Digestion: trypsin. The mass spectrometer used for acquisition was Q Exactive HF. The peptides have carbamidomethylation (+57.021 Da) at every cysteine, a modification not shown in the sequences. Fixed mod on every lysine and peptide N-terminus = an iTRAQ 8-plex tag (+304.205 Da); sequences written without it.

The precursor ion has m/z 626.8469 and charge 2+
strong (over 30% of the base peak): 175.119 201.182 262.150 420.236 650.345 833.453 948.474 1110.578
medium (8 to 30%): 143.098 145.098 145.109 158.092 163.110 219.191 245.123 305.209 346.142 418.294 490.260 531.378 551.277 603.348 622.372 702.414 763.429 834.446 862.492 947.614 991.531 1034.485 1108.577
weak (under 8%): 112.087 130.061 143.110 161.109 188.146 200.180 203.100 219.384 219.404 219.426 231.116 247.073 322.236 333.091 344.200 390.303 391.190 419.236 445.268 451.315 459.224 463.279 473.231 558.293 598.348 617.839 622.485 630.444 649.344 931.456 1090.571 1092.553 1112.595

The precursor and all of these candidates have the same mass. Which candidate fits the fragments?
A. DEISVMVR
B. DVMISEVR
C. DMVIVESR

Answer: C
Tally of matched b and y ions: 3 for A, 7 for B and 13 for C.

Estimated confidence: 0.99
Annotation:
mz,ion
112.09,immonium R-NH3
158.09,y1-NH3
175.12,y1
231.12,int(MV)
245.12,y2-NH3
262.15,y2
305.21,whole tag
344.20,int(MVI)
391.19,y3
420.24,b1
473.23,y4-NH3
490.26,y4
551.28,b2
603.35,y5
617.84,precursor-H2O++
650.35,b3
702.41,y6
763.43,b4
833.45,y7
862.49,b5
991.53,b6